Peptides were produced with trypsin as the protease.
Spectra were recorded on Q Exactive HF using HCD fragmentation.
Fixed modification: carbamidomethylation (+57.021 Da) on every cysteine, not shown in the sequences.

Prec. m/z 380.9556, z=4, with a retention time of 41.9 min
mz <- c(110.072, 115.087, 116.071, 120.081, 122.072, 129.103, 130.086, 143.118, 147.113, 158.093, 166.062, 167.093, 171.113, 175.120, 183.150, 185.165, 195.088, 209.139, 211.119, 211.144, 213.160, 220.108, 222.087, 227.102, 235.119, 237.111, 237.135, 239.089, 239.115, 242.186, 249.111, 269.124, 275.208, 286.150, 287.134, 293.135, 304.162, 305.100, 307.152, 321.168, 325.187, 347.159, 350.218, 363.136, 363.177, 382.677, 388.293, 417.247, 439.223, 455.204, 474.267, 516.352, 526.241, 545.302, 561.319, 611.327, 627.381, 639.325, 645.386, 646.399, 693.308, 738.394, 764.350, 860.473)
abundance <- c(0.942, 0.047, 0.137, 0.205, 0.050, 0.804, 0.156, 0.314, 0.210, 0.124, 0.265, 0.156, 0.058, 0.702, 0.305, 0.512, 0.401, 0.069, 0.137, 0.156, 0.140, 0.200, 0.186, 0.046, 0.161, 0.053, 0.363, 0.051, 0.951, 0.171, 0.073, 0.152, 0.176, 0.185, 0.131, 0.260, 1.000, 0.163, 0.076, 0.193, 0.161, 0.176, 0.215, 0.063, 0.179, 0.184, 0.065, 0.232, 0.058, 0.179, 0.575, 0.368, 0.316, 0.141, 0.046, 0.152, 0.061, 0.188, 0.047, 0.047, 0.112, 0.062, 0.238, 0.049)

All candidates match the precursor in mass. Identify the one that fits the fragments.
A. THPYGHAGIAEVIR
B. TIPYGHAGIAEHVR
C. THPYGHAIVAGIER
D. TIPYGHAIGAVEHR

C

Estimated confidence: 0.99
Fragment ions: imm. H (110.07), internal-VA-CO (143.12), y1-NH3 (158.09), internal-GH-CO (167.09), internal-VA (171.11), y1 (175.12), internal-IV-CO (185.17), internal-GH (195.09), a2 (211.12), internal-IV (213.16), internal-HP (235.12), b2 (239.12), y2-H2O (286.15), y2-NH3 (287.13), y2 (304.16), b6++ (347.16), b7++ (382.68), y3 (417.25), b8++ (439.22), internal-HPYG (455.20), y4 (474.27), internal-PYGHA (526.24), y5 (545.30), internal-PYGHAI (639.33), b6 (693.31), b7 (764.35)